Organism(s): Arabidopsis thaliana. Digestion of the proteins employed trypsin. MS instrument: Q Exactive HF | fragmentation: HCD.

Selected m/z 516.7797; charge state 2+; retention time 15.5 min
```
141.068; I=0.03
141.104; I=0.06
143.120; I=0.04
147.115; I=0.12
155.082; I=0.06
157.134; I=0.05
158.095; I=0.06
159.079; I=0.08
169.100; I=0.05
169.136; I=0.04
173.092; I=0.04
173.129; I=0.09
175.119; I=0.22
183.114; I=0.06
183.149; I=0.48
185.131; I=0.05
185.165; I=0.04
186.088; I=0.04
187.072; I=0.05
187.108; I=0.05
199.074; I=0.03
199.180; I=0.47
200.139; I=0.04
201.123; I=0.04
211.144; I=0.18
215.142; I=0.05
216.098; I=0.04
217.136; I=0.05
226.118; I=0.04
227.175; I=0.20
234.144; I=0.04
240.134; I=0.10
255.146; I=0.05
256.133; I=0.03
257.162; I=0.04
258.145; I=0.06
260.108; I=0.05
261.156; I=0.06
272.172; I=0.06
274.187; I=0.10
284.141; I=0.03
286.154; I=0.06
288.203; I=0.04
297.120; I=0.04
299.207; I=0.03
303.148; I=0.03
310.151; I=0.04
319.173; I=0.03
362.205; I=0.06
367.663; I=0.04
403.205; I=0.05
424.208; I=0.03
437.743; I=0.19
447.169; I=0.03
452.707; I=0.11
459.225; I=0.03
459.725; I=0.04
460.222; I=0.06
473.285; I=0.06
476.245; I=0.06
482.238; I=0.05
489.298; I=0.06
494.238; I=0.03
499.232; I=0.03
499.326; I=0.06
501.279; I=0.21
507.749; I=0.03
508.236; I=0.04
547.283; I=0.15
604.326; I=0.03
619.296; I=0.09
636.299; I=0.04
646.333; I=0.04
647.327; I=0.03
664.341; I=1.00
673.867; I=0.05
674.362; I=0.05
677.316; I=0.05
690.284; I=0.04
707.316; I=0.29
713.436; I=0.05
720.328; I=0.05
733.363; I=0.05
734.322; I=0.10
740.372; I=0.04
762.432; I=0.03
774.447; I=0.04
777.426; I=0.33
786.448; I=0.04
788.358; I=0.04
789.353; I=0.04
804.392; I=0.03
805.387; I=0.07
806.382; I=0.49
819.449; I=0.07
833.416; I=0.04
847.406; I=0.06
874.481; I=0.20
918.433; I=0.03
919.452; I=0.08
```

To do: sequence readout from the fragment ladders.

With a charge of 2+, the precursor at m/z 516.7797 amounts to 1031.545 Da as a neutral molecule.

For the y series, read from the C-terminus and start from water plus a proton (19.018):
y1 147.115: +128.097 = K
y2 261.156: +114.041 = N
y3 362.205: +101.049 = T
y4 476.245: +114.040 = N
y5 547.283: +71.038 = A
y6 707.316: +160.033 = C(+57.02)
y7 806.382: +99.066 = V
y8 919.452: +113.070 = L/I
The whole peptide (MH+) lies 113.10 above the last y ion, matching L/I

Result: LIVC(cam)ANTNK, 1031.543 Da (calculated). These steps cannot tell L from I.

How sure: 99%
Fragment assignments:
- 147.115: y1
- 199.180: a2
- 227.175: b2
- 261.156: y2
- 362.205: y3
- 459.225: y4-NH3
- 476.245: y4
- 547.283: y5
- 690.284: y6-NH3
- 707.316: y6
- 789.353: y7-NH3
- 806.382: y7
- 919.452: y8